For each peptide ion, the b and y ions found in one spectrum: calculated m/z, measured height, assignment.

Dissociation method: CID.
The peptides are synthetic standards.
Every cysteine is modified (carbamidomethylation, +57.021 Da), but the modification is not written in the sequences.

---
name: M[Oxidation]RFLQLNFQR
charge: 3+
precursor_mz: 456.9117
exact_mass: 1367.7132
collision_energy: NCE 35
moz: [175.119,225.627,226.110,282.648,303.178,304.144,339.190,346.681,403.219,450.246,451.212,533.779,564.296,597.808,677.373,692.355,805.439,919.482]
intensity: [50,20,10,160,160,30,190,999,849,450,220,160,909,90,400,390,100,20]
ion: ["y(1)","y(3)(2+)","b(3)(2+)","y(4)(2+)","y(2)","b(2)","y(5)(2+)","b(5)(2+)","y(6)(2+)","y(3)","b(3)","b(8)(2+)","b(4)","b(9)(2+)","y(5)","b(5)","b(6)","b(7)"]

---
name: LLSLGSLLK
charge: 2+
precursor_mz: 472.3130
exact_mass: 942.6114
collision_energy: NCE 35
moz: [147.113,227.175,260.197,314.207,315.713,359.229,415.771,427.292,460.313,517.334,630.419,684.429,717.451,797.513,830.535]
intensity: [20,320,10,90,10,20,30,80,30,460,110,10,999,30,40]
ion: ["y(1)","b(2)","y(2)","b(3)","y(6)(2+)","y(7)(2+)","y(8)(2+)","b(4)","y(4)","y(5)","y(6)","b(7)","y(7)","b(8)","y(8)"]

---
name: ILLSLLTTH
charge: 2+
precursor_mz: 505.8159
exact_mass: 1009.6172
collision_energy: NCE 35
moz: [227.175,257.124,340.259,358.172,392.732,427.292,449.274,471.256,540.376,584.340,653.460,671.372,754.507,784.456,897.540]
intensity: [370,20,110,160,60,80,20,250,130,110,130,360,20,999,40]
ion: ["b(2)","y(2)","b(3)","y(3)","y(7)(2+)","b(4)","y(8)(2+)","y(4)","b(5)","y(5)","b(6)","y(6)","b(7)","y(7)","y(8)"]

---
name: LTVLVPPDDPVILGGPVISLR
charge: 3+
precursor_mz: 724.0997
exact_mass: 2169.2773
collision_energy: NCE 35
moz: [244.663,288.203,294.197,314.207,342.724,371.235,375.235,399.745,427.292,456.287,488.319,512.829,526.360,562.364,587.388,610.890,623.413,668.403,684.440,741.462,774.443,798.483,822.970,835.492,872.504,911.567,929.046,950.519,978.580,1024.651,1029.104,1047.572,1146.641,1220.772,1259.725,1372.809,1486.852]
intensity: [10,30,20,30,80,20,80,20,80,70,80,130,659,10,40,190,90,80,250,310,70,899,999,50,140,130,170,30,390,40,100,20,100,20,100,10,30]
ion: ["y(4)(2+)","y(2)","y(5)(2+)","b(3)","y(6)(2+)","y(7)(2+)","y(3)","y(8)(2+)","b(4)","y(9)(2+)","y(4)","y(10)(2+)","b(5)","y(11)(2+)","y(5)","y(12)(2+)","b(6)","y(13)(2+)","y(6)","y(7)","y(15)(2+)","y(8)","y(16)(2+)","b(8)","y(17)(2+)","y(9)","y(18)(2+)","b(9)","y(19)(2+)","y(10)","y(20)(2+)","b(10)","b(11)","y(12)","b(12)","b(13)","b(15)"]

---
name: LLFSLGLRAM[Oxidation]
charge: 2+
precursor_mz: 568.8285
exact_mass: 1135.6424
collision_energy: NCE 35
moz: [166.053,227.175,237.090,338.694,374.244,382.210,393.191,450.787,455.744,461.276,486.305,506.276,512.286,563.297,574.360,631.381,676.381,744.465,763.413,900.567,910.482,971.604,1023.566]
intensity: [47,223,212,47,153,35,670,47,999,294,235,423,282,940,47,176,388,294,552,517,776,270,24]
ion: ["y(1)","b(2)","y(2)","y(6)(2+)","b(3)","y(7)(2+)","y(3)","b(8)(2+)","y(8)(2+)","b(4)","b(9)(2+)","y(4)","y(9)(2+)","y(5)","b(5)","b(6)","y(6)","b(7)","y(7)","b(8)","y(8)","b(9)","y(9)"]

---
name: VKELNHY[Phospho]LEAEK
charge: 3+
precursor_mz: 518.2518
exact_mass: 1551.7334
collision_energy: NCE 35
moz: [228.171,276.155,347.193,357.213,361.203,470.297,476.235,482.718,485.208,539.260,542.229,584.340,589.319,598.771,603.781,639.300,663.292,703.821,721.399,727.340,832.349,969.408]
intensity: [110,30,140,70,60,30,60,140,470,40,150,20,170,300,150,100,999,260,10,639,130,10]
ion: ["b(2)","y(2)","y(3)","b(3)","b(6)(2+)","b(4)","y(4)","b(7)(2+)","y(7)(2+)","b(8)(2+)","y(8)(2+)","b(5)","y(5)","y(9)(2+)","b(9)(2+)","b(10)(2+)","y(10)(2+)","b(11)(2+)","b(6)","y(11)(2+)","y(6)","y(7)"]

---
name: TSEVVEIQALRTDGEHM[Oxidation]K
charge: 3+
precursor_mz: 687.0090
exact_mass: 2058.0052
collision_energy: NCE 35
moz: [280.628,309.139,318.130,417.198,431.207,495.227,516.266,551.769,560.250,587.288,613.841,617.271,645.309,651.317,664.364,707.859,732.298,758.393,772.380,814.910,821.914,833.346,871.449,883.439,886.452,935.970,956.957,957.489,979.486,1070.573,1226.674]
intensity: [10,30,80,110,20,90,90,70,20,90,70,60,190,250,40,120,10,30,549,20,999,70,639,40,30,709,20,50,50,20,30]
ion: ["y(4)(2+)","y(5)(2+)","b(3)","b(4)","y(3)","y(8)(2+)","b(5)","y(9)(2+)","y(4)","y(10)(2+)","b(11)(2+)","y(5)","b(6)","y(11)(2+)","b(12)(2+)","y(12)(2+)","y(6)","b(7)","y(13)(2+)","b(15)(2+)","y(14)(2+)","y(7)","y(15)(2+)","b(16)(2+)","b(8)","y(16)(2+)","b(17)(2+)","b(9)","y(17)(2+)","b(10)","b(11)"]

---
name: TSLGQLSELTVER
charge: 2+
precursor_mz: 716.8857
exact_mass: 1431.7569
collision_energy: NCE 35
moz: [302.171,304.162,359.193,403.230,417.222,473.764,487.251,504.278,537.793,566.304,600.335,617.362,622.846,666.362,687.367,746.404,816.410,833.436,929.494,946.520,1030.542,1074.579,1129.610,1131.600,1244.684,1258.652]
intensity: [20,120,50,120,10,10,130,380,40,70,200,440,789,90,100,480,100,999,140,649,70,180,50,390,40,40]
ion: ["b(3)","y(2)","b(4)","y(3)","y(7)(2+)","y(8)(2+)","b(5)","y(4)","y(9)(2+)","y(10)(2+)","b(6)","y(5)","y(11)(2+)","y(12)(2+)","b(7)","y(6)","b(8)","y(7)","b(9)","y(8)","b(10)","y(9)","b(11)","y(10)","y(11)","b(12)"]

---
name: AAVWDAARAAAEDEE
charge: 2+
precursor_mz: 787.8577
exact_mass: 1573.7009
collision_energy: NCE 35
moz: [277.103,392.130,428.229,445.696,492.257,516.733,521.173,527.775,543.256,574.247,592.210,614.293,649.810,663.247,667.286,685.330,714.331,716.821,734.284,841.432,890.385,912.469,961.422,983.506,1032.459,1054.543,1147.486,1183.585,1298.612,1333.566]
intensity: [30,180,20,120,30,30,150,40,20,80,529,30,90,100,60,50,160,40,120,190,70,190,50,999,50,509,50,569,110,20]
ion: ["y(2)","y(3)","b(4)","y(8)(2+)","b(10)(2+)","y(10)(2+)","y(4)","b(11)(2+)","b(5)","y(11)(2+)","y(5)","b(6)","b(13)(2+)","y(6)","y(12)(2+)","b(7)","b(14)(2+)","y(13)(2+)","y(7)","b(8)","y(8)","b(9)","y(9)","b(10)","y(10)","b(11)","y(11)","b(12)","b(13)","y(12)"]

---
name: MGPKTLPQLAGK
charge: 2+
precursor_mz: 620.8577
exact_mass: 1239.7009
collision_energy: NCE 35
moz: [204.134,275.171,286.122,388.255,414.217,427.234,478.300,483.776,515.265,516.314,519.294,526.827,547.805,555.338,613.367,628.349,725.401,726.451,827.499,853.460,955.594,966.544,1037.581,1052.646,1094.603,1109.668]
intensity: [150,220,60,170,120,150,60,130,130,50,40,899,20,609,819,210,30,470,999,260,90,330,480,40,200,60]
ion: ["y(2)","y(3)","b(3)","y(4)","b(4)","b(8)(2+)","y(9)(2+)","b(9)(2+)","b(5)","y(5)","b(10)(2+)","y(10)(2+)","b(11)(2+)","y(11)(2+)","y(6)","b(6)","b(7)","y(7)","y(8)","b(8)","y(9)","b(9)","b(10)","y(10)","b(11)","y(11)"]